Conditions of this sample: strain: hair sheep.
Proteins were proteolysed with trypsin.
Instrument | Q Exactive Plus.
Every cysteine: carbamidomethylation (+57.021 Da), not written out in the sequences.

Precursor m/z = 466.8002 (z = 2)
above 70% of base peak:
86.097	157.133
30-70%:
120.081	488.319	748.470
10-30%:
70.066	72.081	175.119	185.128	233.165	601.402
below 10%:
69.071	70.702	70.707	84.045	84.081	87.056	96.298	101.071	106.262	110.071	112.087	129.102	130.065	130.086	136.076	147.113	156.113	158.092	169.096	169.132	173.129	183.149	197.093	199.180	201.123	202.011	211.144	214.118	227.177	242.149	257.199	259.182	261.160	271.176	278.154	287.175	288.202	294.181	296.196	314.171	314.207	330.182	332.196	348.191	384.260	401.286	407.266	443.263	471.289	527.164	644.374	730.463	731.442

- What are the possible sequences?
  AIFISLLR
Certainty: 0.99

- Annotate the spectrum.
  immonium L/I at 86.097 | immonium R-NH3 at 112.087 | immonium F at 120.081 | a2 at 157.133 | y1-NH3 at 158.092 | internal IS-CO at 173.129 | y1 at 175.119 | b2 at 185.128 | internal LL-CO at 199.180 | internal IS at 201.123 | internal LL at 227.177 | internal IF-CO at 233.165 | internal IF at 261.160 | y2-NH3 at 271.176 | y2 at 288.202 | internal ISL-H2O at 296.196 | internal ISL at 314.207 | internal FIS-H2O at 330.182 | b3 at 332.196 | internal FIS at 348.191 | y3-NH3 at 384.260 | y3 at 401.286 | y4-NH3 at 471.289 | y4 at 488.319 | y5 at 601.402 | y6-H2O at 730.463 | y6-NH3 at 731.442 | y6 at 748.470